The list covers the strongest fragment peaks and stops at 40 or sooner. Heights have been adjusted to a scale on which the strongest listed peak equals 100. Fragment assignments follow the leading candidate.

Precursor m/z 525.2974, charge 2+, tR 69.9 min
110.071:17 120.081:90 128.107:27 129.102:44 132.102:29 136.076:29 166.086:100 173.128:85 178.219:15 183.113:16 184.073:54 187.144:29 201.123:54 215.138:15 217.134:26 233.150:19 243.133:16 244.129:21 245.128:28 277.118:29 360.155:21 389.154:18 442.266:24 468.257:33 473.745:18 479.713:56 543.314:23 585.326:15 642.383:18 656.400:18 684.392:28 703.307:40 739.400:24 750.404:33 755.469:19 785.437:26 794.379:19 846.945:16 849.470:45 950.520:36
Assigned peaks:
  166.09 y1
  750.40 y6
  849.47 y7
  950.52 y8
  201.12 b2
  543.31 b5
  642.38 b6
  755.47 b7
  277.12 y2-18
  183.11 b2-18
  173.13 a2
  215.14 internal LE-28
  243.13 internal LE
  244.13 internal DK
  442.27 internal VDKV
  120.08 imm. F
Top hit: VTVDKVLEF (prob. 0.99)
Precursor mass error: -0.2 ppm
Intensity explained: 49%
Bond coverage: 7 of 8
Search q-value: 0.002
Neutral mass: 1048.580 Da

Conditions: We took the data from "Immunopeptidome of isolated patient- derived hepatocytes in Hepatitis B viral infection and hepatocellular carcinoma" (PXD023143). Material from Homo sapiens was analysed. Experimental condition: extract: HLA-I bound peptides (immunoprecipitation). These peptides were analyzed without prior protease digestion. MS instrument: Orbitrap Fusion Lumos | fragmentation: HCD.